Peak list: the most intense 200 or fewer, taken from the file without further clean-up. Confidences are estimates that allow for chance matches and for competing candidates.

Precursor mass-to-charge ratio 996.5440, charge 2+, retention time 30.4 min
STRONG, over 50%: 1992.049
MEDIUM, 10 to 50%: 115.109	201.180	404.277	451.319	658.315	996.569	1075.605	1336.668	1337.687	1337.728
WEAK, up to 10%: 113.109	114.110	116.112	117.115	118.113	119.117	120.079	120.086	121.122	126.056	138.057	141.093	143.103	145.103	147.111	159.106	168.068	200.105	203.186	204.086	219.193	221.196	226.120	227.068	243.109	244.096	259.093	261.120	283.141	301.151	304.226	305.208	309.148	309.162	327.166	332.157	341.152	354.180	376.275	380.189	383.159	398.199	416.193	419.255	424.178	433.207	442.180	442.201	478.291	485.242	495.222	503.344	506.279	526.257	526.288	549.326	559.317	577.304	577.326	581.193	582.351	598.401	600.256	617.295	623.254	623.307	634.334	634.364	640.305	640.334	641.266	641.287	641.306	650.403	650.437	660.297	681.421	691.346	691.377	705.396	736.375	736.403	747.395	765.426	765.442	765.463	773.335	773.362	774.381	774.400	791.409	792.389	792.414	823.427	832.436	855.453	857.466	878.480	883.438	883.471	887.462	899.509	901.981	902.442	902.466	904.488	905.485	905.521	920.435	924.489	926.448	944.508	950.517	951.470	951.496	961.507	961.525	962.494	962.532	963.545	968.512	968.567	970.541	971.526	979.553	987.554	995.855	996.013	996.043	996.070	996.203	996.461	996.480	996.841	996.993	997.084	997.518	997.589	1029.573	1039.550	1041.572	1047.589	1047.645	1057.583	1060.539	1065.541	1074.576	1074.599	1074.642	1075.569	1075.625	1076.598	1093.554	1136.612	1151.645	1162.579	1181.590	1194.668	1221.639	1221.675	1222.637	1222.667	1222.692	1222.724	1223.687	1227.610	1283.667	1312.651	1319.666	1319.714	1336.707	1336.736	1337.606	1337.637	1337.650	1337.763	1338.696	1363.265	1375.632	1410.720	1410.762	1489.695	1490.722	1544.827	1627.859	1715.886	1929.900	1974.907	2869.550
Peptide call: [iTRAQ8plex]-VVFDGEAASMVMK[iTRAQ8plex]
Probability correct: 90%
Modifications: an iTRAQ 8-plex tag on the N-terminus and an iTRAQ 8-plex tag on K13
Chemical formula: C74[13C]14H146N20[15N]2O25S2
Monoisotopic mass: 1991.0681 Da
Precursor error: +2.7 ppm
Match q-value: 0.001
Protein match: Aldehyde dehydrogenase domain-containing protein (Ahy_Scaffold5g107800, A0A444WQ74)
Location: 8-20
Annotation:
  113.11 tag reporter
  114.11 tag reporter
  115.11 tag reporter
  116.11 tag reporter
  117.12 tag reporter
  118.11 tag reporter
  119.12 tag reporter
  121.12 tag reporter
  305.21 intact tag
  404.28 b(1)
  451.32 y(1)
  503.34 b(2)
  577.30 y(8)-NH3^2+
  582.35 y(2)
  650.40 b(3)
  681.42 y(3)
  736.38 y(11)-H2O^2+
  765.44 b(4)
  899.51 y(5)
  951.50 b(6)
  970.54 y(6)
  987.55 p-H2O^2+
  1041.57 y(7)
  1075.57 b(8)-H2O
  1093.55 b(8)
  1162.58 b(9)-H2O
  1227.61 y(9)
  1410.72 b(11)
  1489.70 y(11)
  1992.05 p

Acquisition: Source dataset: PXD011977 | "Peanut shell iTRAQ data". Organism: Arachis hypogaea. Sample details: run type: fraction series; material: shell; extract: high-pH reversed-phase peptide fraction; itraq channels: mixed treatment conditions. The proteins had been digested by trypsin. Source instrument: TripleTOF 5600.